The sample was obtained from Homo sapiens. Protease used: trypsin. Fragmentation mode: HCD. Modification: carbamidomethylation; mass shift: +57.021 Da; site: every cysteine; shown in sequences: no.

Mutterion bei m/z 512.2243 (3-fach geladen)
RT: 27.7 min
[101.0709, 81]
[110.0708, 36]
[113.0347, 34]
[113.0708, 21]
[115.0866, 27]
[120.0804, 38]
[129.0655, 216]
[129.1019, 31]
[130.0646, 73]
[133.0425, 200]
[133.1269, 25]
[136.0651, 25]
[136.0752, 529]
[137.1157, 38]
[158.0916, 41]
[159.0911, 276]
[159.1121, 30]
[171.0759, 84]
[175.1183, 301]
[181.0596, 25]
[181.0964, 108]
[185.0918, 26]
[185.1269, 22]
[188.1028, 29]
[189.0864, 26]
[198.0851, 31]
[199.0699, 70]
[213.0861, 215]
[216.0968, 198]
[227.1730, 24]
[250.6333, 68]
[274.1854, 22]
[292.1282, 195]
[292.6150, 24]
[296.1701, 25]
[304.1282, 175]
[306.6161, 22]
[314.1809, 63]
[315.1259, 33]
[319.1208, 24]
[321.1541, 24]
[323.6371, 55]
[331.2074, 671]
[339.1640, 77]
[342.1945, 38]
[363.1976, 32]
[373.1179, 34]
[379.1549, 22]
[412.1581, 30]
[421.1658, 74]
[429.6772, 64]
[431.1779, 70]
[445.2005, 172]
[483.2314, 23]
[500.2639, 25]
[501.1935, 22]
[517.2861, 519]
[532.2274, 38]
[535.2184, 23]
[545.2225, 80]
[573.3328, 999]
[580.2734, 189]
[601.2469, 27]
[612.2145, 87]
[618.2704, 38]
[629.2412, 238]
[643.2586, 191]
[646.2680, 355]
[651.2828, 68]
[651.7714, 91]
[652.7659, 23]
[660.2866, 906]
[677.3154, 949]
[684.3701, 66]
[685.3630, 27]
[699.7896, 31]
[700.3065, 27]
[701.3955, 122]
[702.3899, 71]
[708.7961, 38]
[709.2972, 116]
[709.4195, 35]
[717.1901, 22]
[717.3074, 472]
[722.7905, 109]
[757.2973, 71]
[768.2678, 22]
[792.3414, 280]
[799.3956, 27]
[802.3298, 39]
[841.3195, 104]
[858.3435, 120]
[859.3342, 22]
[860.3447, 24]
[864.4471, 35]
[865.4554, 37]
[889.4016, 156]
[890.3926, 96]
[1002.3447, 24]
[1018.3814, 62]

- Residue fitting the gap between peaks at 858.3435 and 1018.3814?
  Taking the difference yields 160.0379, in agreement with cysteine (C) with carbamidomethylation, residue mass 160.0306.

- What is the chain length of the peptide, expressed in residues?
  Residues: 12.

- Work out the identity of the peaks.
  175.12: y1 +R, 274.19: y2 +V, 331.21: y3 +G, 517.29: y4 +W, 677.32: y5 +C, 339.16: y5++, 792.34: y6 +D, 889.40: y7 +P, 445.20: y7++, 580.27: y9++ +RN, 660.29: y10++ +C, 717.31: y11++ +N, 216.10: b2 +TN, 532.23: b4 +CR, 646.27: b5 +N, 323.64: b5++, 858.34: b7 +PD, 429.68: b7++, 1018.38: b8 +C, 158.09: y1-NH3, 314.18: y3-NH3, 500.26: y4-NH3, 250.63: y4-NH3++, 651.28: y10-H2O++, 651.77: y10-NH3++, 708.80: y11-NH3++, 198.09: b2-H2O, 199.07: b2-NH3, 629.24: b5-NH3, 315.13: b5-NH3++, 841.32: b7-NH3, 421.17: b7-NH3++, 188.10: a2, 618.27: a5, 185.09: internal PD-CO, 213.09: internal PD, 373.12: internal PDC, 431.18: internal NCR, 483.23: internal RNPD, 545.22: internal NCRN, 133.04: imm C(cam), 159.09: imm W

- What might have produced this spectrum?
  TNCRNPDCWGVR
Probability: 99%

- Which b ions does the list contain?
  b2, b4, b5, b7 and b8.

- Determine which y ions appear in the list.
  y1, y2, y3, y4, y5, y6, y7, y9, y10 and y11.

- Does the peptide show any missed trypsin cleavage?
  1; cleavage was missed after R4.